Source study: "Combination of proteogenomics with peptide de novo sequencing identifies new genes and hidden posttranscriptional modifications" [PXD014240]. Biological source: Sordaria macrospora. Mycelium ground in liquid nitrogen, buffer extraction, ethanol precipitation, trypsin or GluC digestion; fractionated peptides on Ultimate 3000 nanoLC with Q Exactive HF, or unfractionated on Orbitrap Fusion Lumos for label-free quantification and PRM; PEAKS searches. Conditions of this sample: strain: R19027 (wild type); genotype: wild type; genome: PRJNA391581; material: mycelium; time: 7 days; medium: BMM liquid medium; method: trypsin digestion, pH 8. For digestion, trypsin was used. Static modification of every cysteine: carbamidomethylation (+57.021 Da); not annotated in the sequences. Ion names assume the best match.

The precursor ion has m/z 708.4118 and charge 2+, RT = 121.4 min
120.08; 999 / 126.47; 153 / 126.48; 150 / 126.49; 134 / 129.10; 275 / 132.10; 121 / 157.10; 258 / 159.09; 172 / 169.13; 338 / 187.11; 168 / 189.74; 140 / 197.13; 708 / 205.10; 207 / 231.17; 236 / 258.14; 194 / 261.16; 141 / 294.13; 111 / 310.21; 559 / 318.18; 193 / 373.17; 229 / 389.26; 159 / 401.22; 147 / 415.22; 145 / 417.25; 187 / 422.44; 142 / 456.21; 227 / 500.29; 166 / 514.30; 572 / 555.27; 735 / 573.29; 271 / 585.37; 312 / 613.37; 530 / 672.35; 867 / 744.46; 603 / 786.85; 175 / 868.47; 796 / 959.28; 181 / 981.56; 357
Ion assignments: 120.08 (immonium F); 672.35 (b7); 868.47 (b9); 555.27 (b6-H2O); 197.13 (internal VP); 744.46 (y7); 514.30 (internal PVIFG); 310.21 (internal PVI); 613.37 (internal PVIFGV); 981.56 (b10); 169.13 (internal VP-CO); 129.10 (internal GV-CO); 573.29 (b6); 157.10 (internal GV); 231.17 (y2); 373.17 (internal DTGV); 205.10 (internal FG); 258.14 (internal TGV); 318.18 (internal IFG); 417.25 (y4-H2O); 187.11 (b2); 415.22 (b4); 261.16 (internal IF); 132.10 (y1)
Best match: VSLDTGVPVIFGVL (99%)
Formula: C67H110N14O19 | Calculated mass: 1414.8072 Da | Precursor mass error: +1.3 ppm | Organism: Sordaria macrospora | Measured neutral mass: 1414.809 Da | Peptide ends: one end was not made by the enzyme